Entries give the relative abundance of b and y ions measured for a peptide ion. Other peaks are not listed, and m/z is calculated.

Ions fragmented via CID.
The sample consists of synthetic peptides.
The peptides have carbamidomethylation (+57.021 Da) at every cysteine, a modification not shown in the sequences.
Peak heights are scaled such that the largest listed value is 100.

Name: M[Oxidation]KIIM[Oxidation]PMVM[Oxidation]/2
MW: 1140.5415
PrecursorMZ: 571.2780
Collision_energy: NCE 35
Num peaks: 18
166.0532 15 y1
265.1216 17 y2
276.1376 4 b2
325.1742 2 b5^2
389.2217 9 b3
396.1621 2 y3
439.2209 9 b7^2
488.7551 35 b8^2
493.2149 100 y4
502.3058 31 b4
640.2503 28 y5
649.3412 77 b5
746.3939 2 b6
753.3344 5 y6
866.4185 6 y7
877.4344 16 b7
976.5028 56 b8
994.5134 1 y8

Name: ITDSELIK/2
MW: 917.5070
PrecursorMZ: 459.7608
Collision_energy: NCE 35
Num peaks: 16
147.1128 2 y1
215.1390 24 b2
260.1969 1 y2
295.1814 1 y5^2
330.1660 1 b3
352.6949 1 y6^2
373.2809 1 y3
403.2187 2 y7^2
417.1980 1 b4
502.3235 1 y4
546.2406 1 b5
589.3555 6 y5
659.3246 2 b6
704.3825 100 y6
772.4087 6 b7
805.4302 33 y7

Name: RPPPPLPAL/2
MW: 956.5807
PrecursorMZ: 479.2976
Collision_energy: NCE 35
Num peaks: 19
203.1390 1 y2
224.6370 1 b4^2
254.1611 19 b2
273.1634 1 b5^2
300.1918 71 y3
329.7054 1 b6^2
351.2139 1 b3
378.2318 21 b7^2
413.2758 2 y4
413.7503 42 b8^2
448.2667 1 b4
510.3286 1 y5
545.3195 1 b5
607.3813 1 y6
658.4035 100 b6
704.4341 17 y7
755.4563 1 b7
801.4869 1 y8
826.4934 6 b8

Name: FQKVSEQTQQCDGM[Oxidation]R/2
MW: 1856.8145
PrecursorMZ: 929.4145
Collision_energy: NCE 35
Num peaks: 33
276.1343 10 b2
322.1544 1 y2
379.1758 47 y3
404.2292 11 b3
494.2028 8 y4
503.2976 61 b4
570.2321 1 y9^2
590.3297 28 b5
654.2334 26 y5
678.2693 1 y11^2
682.8168 1 b11^2
719.3723 33 b6
727.8036 1 y12^2
740.3303 1 b12^2
782.2920 34 y6
791.8511 95 y13^2
847.4308 33 b7
855.8803 6 y14^2
910.3506 21 y7
948.4785 17 b8
1011.3983 43 y8
1076.5371 27 b9
1139.4568 43 y9
1204.5957 32 b10
1268.4994 26 y10
1355.5315 100 y11
1364.6263 8 b11
1454.5999 40 y12
1479.6533 72 b12
1536.6747 2 b13
1582.6948 8 y13
1683.7101 3 b14
1710.7534 1 y14

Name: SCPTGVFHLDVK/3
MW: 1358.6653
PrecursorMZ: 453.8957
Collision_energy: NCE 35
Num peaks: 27
147.1128 1 y1
181.1077 1 y3^2
246.1812 3 y2
248.0699 13 b2
306.1792 1 y5^2
345.1227 1 b3
361.2082 1 y3
379.7134 1 y6^2
429.2476 2 y7^2
446.1704 1 b4
457.7584 1 y8^2
474.2922 1 y4
500.2395 2 b9^2
503.1919 1 b5
508.2822 1 y9^2
556.8086 100 y10^2
557.7529 21 b10^2
602.2603 1 b6
607.2872 9 b11^2
611.3511 1 y5
749.3287 1 b7
758.4196 1 y6
857.4880 1 y7
886.3876 1 b8
914.5094 1 y8
999.4717 1 b9
1015.5571 1 y9

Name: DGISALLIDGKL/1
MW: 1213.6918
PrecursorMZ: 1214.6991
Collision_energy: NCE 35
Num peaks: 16
373.1718 1 b4
432.2453 5 y4
444.2089 7 b5
545.3293 21 y5
557.2930 41 b6
658.4134 30 y6
670.3770 100 b7
771.4974 18 y7
783.4611 59 b8
842.5346 21 y8
898.4880 25 b9
929.5666 26 y9
955.5095 17 b10
1042.6506 4 y10
1083.6045 33 b11
1099.6721 98 y11